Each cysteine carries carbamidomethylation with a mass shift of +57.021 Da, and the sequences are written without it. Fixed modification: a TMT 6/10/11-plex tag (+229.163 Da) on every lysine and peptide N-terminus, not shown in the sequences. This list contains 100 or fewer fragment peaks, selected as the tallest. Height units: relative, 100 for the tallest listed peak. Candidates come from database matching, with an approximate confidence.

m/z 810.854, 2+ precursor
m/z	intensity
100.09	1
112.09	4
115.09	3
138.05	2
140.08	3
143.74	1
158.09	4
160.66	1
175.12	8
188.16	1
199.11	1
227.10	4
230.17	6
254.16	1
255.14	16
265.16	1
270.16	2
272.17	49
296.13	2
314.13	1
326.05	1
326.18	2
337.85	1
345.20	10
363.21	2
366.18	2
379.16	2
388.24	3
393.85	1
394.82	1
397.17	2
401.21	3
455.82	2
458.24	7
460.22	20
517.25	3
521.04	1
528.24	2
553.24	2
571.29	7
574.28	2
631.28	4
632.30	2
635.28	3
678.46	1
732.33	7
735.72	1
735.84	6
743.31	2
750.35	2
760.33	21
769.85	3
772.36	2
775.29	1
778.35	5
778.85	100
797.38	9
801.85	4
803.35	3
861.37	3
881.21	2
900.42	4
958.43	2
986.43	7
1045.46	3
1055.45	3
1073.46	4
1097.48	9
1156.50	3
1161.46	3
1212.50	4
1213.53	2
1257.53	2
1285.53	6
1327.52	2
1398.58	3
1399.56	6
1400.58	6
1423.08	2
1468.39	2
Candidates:
* DDGGGEPESM[+15.9949]EPR, probability 99%
Share of listed intensity explained: 72% | Cleavages seen: 10 of 12 | Protein match: Serpin family D member 1 (SERPIND1, F6R4P6) | Protein positions: 98-110 | Protein's organism: Bos taurus | Residues whose order the peaks leave open: P7-E8
Ions assigned:
| m/z | ion |
|---|---|
| 778.85 | p-CH4SO^2 |
| 272.17 | y2 |
| 760.33 | b6 |
| 460.22 | b2 |
| 255.14 | y2-NH3 |
| 345.20 | b1 |
| 797.38 | y7-CH4SO |
| 1097.48 | y11-CH4SO |
| 175.12 | y1 |
| 732.33 | a6 |
| 986.43 | b8 |
| 571.29 | y5-CH4SO |
| 230.17 | tag ion |
| 1285.53 | b11-CH4SO |
| 158.09 | y1-NH3 |
| 801.85 | p-H2O^2 |
| 1073.46 | b9 |
| 112.09 | immonium R-NH3 |
| 631.28 | b5 |
| 1045.46 | a9 |
| 401.21 | y3 |
| 861.37 | y7 |
| 517.25 | b3 |
| 1055.45 | b9-H2O |
| 635.28 | y5 |
| 1156.50 | b10-CH4SO |
| 958.43 | a8 |
| 314.13 | internal PES |

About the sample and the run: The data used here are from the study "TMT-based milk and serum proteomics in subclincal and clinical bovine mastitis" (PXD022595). Sample source (organism): Bos taurus. Sample conditions: material: serum. Proteins were digested with trypsin. The mass spectrometer was Q Exactive.